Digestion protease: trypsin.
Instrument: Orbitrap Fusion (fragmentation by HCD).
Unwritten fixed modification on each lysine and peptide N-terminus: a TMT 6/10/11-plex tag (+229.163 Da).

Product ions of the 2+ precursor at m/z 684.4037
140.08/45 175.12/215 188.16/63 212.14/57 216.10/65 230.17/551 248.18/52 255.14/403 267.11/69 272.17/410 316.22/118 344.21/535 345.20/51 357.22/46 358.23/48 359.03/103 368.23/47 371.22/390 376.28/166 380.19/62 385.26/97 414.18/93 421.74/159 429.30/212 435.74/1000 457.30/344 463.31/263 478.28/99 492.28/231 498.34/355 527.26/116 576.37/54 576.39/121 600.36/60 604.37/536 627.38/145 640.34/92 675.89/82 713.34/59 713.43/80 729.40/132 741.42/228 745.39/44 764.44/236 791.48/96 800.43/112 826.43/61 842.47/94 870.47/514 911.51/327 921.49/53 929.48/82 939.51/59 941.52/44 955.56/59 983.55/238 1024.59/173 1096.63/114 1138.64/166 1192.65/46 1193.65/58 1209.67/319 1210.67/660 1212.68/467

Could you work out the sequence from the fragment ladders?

Neutral mass 1366.793 Da (precursor m/z 684.4037, 2+).

We read the y series from the C-terminus, starting from water plus a proton (19.018):
y1 175.12: +156.10 = R
y2 272.17: +97.05 = P
y3 385.26: +113.09 = L/I
y4 498.34: +113.08 = L/I
y5 627.38: +129.04 = E
y6 764.44: +137.06 = H
y7 911.51: +147.07 = F
y8 1024.59: +113.08 = L/I
Beyond the last y ion, up to the whole peptide (MH+): 343.21 = N with the terminal +229.16

The b-ion series, read from the N-terminus, with a start of 1.007 (one proton):
b1 344.21: +343.20 = N with the terminal +229.16
b2 457.30: +113.09 = L/I
b3 604.37: +147.07 = F
b4 741.42: +137.05 = H
b5 870.47: +129.05 = E
b6 983.55: +113.08 = L/I
b7 1096.63: +113.08 = L/I
From the end of the b ladder to the whole peptide (MH+, less water): 253.16 = a gap (could be P + R, in either order)

This spectrum was matched to NIFHEIIPR, which has a computed mass of 1366.792 Da. These steps cannot tell L from I.

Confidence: 99%
Identified fragments:
175.12 → y1
272.17 → y2
385.26 → y3
498.34 → y4
627.38 → y5
764.44 → y6
911.51 → y7
1024.59 → y8
344.21 → b1
457.30 → b2
604.37 → b3
741.42 → b4
371.22 → b4²⁺
870.47 → b5
435.74 → b5²⁺
983.55 → b6
492.28 → b6²⁺
1096.63 → b7
255.14 → y2-NH3
368.23 → y3-NH3
316.22 → a1
429.30 → a2
576.37 → a3
713.43 → a4
842.47 → a5
955.56 → a6
675.89 → p-NH3²⁺
267.11 → internal HE
380.19 → internal HEI
414.18 → internal FHE
527.26 → internal IFHE
230.17 → cleaved tag